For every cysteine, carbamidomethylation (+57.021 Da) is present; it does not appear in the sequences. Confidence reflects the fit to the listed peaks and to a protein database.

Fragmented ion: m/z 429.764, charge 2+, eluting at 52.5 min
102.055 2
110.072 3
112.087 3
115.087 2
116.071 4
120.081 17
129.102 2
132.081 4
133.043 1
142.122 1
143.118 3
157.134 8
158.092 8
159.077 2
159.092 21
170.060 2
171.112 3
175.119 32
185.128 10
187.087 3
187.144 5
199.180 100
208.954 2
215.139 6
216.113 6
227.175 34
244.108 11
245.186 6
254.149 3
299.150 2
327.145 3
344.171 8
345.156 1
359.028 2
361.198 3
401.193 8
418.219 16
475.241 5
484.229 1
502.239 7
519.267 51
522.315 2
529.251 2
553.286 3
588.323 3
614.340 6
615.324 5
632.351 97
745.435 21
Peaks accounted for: 175.12: y1 +R | 361.20: y2 +W | 418.22: y3 +G | 519.27: y4 +T | 632.35: y5 +L | 745.44: y6 +L | 227.18: b2 +LL | 158.09: y1-NH3 | 344.17: y2-NH3 | 401.19: y3-NH3 | 502.24: y4-NH3 | 614.34: y5-H2O | 615.32: y5-NH3 | 199.18: a2 | 159.08: TG internal | 187.14: LT-CO internal | 215.14: LT internal | 216.11: GW-CO internal | 244.11: GW internal | 327.15: TGW-H2O internal | 345.16: TGW internal | 112.09: imm R-NH3 | 159.09: imm W
Leading candidate: LLLTGWR
Confidence: 99%
Formula: C41H67N11O9
Intensity explained: 82%
Cleavages seen: 6 of 6
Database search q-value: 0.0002
Protein match: ABC-type uncharacterized transport system domain-containing protein (Synpcc7942_0066, Q31S71)
Protein's organism: Synechococcus elongatus
Measured neutral mass: 857.513 Da
Stretches of unproven order: none

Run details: Sample origin: Synechococcus elongatus PCC 7942 = FACHB-805. The sample: strain: PCC 7942; material: isolated thylakoid membranes; genotype: wild type; medium: BG11; treatment: growth light (40 µmol photons m-2 s-1); time: 14 days. Cleavage enzyme: trypsin. Instrument | Q Exactive.